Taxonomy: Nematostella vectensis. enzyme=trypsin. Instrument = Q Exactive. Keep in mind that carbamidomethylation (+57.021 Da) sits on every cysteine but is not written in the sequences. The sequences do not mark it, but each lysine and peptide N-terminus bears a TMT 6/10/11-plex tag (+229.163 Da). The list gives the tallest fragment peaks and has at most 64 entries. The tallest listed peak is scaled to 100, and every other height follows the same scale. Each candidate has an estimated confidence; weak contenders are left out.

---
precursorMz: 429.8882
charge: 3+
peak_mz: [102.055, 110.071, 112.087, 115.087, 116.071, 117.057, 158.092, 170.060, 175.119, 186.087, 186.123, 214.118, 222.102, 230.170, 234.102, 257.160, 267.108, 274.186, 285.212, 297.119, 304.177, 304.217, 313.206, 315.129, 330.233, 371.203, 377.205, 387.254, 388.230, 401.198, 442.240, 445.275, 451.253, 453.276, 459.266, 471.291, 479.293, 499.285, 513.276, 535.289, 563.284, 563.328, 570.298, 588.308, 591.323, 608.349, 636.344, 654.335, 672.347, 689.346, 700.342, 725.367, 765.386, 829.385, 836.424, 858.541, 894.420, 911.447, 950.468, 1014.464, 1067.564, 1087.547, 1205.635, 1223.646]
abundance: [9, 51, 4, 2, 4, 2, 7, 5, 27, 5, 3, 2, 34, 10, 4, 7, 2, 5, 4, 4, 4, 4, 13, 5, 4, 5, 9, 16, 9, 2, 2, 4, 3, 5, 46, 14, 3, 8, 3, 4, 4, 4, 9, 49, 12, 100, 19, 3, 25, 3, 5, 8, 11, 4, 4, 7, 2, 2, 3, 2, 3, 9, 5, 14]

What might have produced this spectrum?
M[Oxidation]WHEANVR
Conf.: 99%
Competing matches: nothing close

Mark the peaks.
m/z 110.071: imm H
m/z 588.308: y5
m/z 459.266: y4
m/z 175.119: y1
m/z 672.347: a3
m/z 636.344: b3-CH4SO
m/z 765.386: b4-CH4SO
m/z 230.170: cleaved tag
m/z 102.055: imm E
m/z 388.230: y3
m/z 570.298: y5-H2O
m/z 377.205: b1
m/z 725.367: y6
m/z 499.285: b2-CH4SO
m/z 257.160: y2-NH3
m/z 158.092: y1-NH3
m/z 700.342: b3
m/z 186.087: int. AN
m/z 371.203: y3-NH3
m/z 274.186: y2
m/z 315.129: int. EAN
m/z 535.289: a2
m/z 297.119: int. EAN-H2O
m/z 112.087: imm R-NH3
m/z 829.385: b4
m/z 836.424: b5-CH4SO
m/z 563.284: b2
m/z 950.468: b6-CH4SO
m/z 186.123: int. NV-CO
m/z 911.447: y7
m/z 214.118: int. NV
m/z 894.420: y7-NH3
m/z 442.240: y4-NH3
m/z 267.108: int. HE
m/z 1014.464: b6

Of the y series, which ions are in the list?
y1, y2, y3, y4, y5, y6 and y7.

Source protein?
Trypsin-containing gene product A (trypsin A, A0A1T4JH19), residues 273 to 280 (shared; other genes: 1).

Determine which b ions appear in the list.
b1, b2, b3, b4 and b6.

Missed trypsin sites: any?
None present.